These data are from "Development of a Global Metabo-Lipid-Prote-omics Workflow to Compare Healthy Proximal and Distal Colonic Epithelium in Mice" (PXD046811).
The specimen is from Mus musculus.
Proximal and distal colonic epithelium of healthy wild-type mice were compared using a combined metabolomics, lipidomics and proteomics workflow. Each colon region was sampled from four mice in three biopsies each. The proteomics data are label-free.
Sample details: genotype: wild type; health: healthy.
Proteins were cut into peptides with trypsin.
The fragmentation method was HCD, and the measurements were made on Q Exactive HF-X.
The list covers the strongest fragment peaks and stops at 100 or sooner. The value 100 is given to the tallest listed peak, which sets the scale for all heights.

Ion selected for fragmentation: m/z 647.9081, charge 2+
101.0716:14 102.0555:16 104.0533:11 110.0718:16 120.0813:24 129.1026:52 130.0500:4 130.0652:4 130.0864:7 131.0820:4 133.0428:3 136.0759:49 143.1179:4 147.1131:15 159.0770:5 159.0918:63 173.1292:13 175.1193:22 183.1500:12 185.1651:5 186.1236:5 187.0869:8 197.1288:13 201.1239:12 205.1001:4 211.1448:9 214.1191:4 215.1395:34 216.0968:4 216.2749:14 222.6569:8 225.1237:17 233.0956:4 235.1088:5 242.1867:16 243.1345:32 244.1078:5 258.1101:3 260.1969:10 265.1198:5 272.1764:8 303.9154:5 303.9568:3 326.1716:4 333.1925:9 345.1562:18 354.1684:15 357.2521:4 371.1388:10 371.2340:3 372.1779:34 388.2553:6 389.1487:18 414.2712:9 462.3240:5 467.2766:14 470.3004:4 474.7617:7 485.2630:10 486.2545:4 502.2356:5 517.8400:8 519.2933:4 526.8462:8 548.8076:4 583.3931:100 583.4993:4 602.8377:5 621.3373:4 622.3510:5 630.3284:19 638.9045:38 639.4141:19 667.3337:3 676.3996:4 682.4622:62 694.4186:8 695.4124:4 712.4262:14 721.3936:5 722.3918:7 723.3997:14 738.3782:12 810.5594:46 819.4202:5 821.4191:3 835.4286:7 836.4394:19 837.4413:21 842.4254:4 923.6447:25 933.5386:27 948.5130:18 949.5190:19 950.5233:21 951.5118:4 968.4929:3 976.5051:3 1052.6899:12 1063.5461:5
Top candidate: ELELKVPLVVR
Assignment confidence: 99%
Modifications: none
Elemental formula: C60H107N15O16
Theoretical neutral mass: 1293.8020 Da
Precursor mass error: -0.3 ppm
Cleavages seen: 6 of 10
From protein: Succinate--CoA ligase [GDP-forming] subunit beta, mitochondrial (Suclg2, Q9Z2I8)
Taxon: Mus musculus
Residues whose order the peaks leave open: E1-L2, P7-V10
Fragment matches: 102.06 a1; 175.12 y1; 215.14 a2; 225.12 b2-H2O; 243.13 b2; 354.17 b3-H2O; 372.18 b3; 462.32 y8^2; 470.30 int ELKV; 485.26 b4; 517.84 y9-H2O^2; 526.85 y9^2; 583.39 y5; 638.90 p-H2O^2; 682.46 y6; 694.42 b6-H2O; 712.43 b6; 810.56 y7; 923.64 y8; 1052.69 y9
Likely co-fragmented peptide: TGWINTSSIWK, 2+, precursor 646.84. Ions: 147.11 y1; 159.08 b2; 333.19 y2; 345.16 b3; 721.39 y6; 835.43 y7; 948.51 y8